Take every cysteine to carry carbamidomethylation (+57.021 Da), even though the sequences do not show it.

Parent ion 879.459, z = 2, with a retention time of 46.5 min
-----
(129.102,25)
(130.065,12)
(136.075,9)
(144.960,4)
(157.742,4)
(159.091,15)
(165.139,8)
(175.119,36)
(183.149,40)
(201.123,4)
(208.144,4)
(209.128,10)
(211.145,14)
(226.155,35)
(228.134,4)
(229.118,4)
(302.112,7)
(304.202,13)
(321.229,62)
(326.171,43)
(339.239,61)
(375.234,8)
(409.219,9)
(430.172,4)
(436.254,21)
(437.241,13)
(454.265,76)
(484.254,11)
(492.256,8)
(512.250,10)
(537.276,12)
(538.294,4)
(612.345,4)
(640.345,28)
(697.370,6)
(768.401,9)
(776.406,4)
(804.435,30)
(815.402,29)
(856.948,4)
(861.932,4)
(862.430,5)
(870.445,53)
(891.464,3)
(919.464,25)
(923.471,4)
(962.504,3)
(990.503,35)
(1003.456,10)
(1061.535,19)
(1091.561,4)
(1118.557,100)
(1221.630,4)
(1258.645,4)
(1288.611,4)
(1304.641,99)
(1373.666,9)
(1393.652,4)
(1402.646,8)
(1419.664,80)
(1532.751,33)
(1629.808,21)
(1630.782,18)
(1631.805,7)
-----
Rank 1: KPIDWGAAS(+27.99)PAVQSFR - highly likely
Modified residues: formylation on S9
Calculated monoisotopic mass: 1756.8897 Da
Intensity explained: 84%
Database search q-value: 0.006
Identified fragments: immonium W (159.091) | y1 (175.119) | internal PI-CO (183.149) | internal ID-CO (201.123) | b2-H2O (208.144) | b2-NH3 (209.128) | internal PI (211.145) | b2 (226.155) | internal VQ (228.134) | internal ID (229.118) | internal DW (302.112) | b3-H2O (321.229) | internal PID (326.171) | b3 (339.239) | y3 (409.219) | internal DWGA (430.172) | b4-H2O (436.254) | b4-NH3 (437.241) | b4 (454.265) | internal PIDW (512.250) | y4 (537.276) | b5 (640.345) | b6 (697.370) | b7 (768.401) | y7 (804.435) | y15++ (815.402) | precursor-H2O++ (870.445) | y8 (919.464) | y9 (990.503) | y10 (1061.535) | y11 (1118.557) | b12 (1221.630) | y12 (1304.641) | y13-NH3 (1402.646) | y13 (1419.664) | y14 (1532.751) | y15 (1629.808)

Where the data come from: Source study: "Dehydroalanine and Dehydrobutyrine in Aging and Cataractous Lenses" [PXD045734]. Material from Homo sapiens was analysed. enzyme=trypsin. Instrument: Q Exactive (fragmentation by HCD).